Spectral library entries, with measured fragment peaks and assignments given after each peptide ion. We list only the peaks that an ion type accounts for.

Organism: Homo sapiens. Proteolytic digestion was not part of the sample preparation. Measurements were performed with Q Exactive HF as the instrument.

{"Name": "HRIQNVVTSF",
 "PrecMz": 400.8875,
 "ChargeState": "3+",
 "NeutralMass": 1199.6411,
 "mz": [120.081, 325.179, 166.086, 86.097, 374.713, 110.071, 649.349, 748.427, 253.117, 268.159, 112.087, 465.763, 84.044],
 "intensity": [100, 52, 51, 47, 46, 25, 18, 14, 9, 9, 8, 7, 6],
 "annotation": ["immonium F", "b5++", "y1", "immonium L/I", "b6++", "immonium H", "b5", "b6", "y2", "b4++", "immonium R-NH3", "b8-H2O++", "immonium Q-NH3"]}
Estimated confidence: very strong, 99%

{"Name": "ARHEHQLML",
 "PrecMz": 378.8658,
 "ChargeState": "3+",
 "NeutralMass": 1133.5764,
 "mz": [86.097, 132.102, 101.071, 104.053, 631.305, 316.156, 84.045, 110.072, 494.244, 436.727, 371.671, 228.145],
 "intensity": [100, 38, 36, 35, 31, 30, 22, 19, 13, 12, 7, 6],
 "annotation": ["immonium L/I", "y1", "immonium Q", "immonium M", "b5", "b5++", "immonium E-H2O", "immonium H", "b4", "b7++", "b6-NH3++", "b2"]}
Estimated confidence: very strong, 99%